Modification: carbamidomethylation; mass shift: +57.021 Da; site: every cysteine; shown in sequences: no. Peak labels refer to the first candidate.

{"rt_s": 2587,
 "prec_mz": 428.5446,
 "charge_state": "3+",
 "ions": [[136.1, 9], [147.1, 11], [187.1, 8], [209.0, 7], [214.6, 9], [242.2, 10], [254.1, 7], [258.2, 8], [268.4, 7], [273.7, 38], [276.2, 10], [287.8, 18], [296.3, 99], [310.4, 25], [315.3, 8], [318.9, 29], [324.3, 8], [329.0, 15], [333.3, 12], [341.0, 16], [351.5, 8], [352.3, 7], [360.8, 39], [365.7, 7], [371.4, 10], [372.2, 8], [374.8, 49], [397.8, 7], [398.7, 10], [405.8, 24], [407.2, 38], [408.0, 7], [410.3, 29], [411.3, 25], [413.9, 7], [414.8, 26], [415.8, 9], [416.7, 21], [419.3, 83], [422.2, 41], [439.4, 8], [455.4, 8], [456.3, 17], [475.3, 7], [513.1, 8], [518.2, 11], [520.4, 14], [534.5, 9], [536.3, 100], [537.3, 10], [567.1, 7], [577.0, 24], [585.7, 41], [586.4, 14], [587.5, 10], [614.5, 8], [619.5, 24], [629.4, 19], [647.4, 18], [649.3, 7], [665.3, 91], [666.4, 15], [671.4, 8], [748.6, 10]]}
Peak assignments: y1 +K 147.1; y2 +E 276.2; y3 +M 407.2; y4 +E 536.3; y5 +E 665.3; y5 2+ 333.3; y6 2+ +Y 414.8; y9 2+ +KDV 585.7; b2 +LK 242.2; b4 +DV 456.3; b5 +Y 619.5; b5 2+ 310.4; b6 +E 748.6; b6 2+ 374.8; y2-H2O 258.2; y4-H2O 518.2; b6-H2O 2+ 365.7; b7 2+ or b4-NH3 439.4; imm. Y 136.1; y3 isotope 408.0; y4 isotope 537.3; y5 isotope 666.4
Best candidate: LKDVYEEMEK (very high)
Molecular formula: C56H90N12O20S
Monoisotopic mass: 1282.6115 Da
Bond coverage: 8 of 9
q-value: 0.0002
Protein: Putative disulfide oxidoreductase YuzD (yuzD, O32118)
Position in protein: 92-101
Order not shown by the fragments: D3-V4

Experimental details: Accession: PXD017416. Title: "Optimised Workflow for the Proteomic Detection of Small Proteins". The sample material stems from Bacillus subtilis subsp. subtilis str. 168. Experimental condition: strain: 168 trp+; material: cells; extract: trypsin digest; method: LTQ Orbitrap Elite, CID. Proteolysis: trypsin. Ion dissociation was performed by CID. MS2 resolution: low (0.5 m/z tolerance).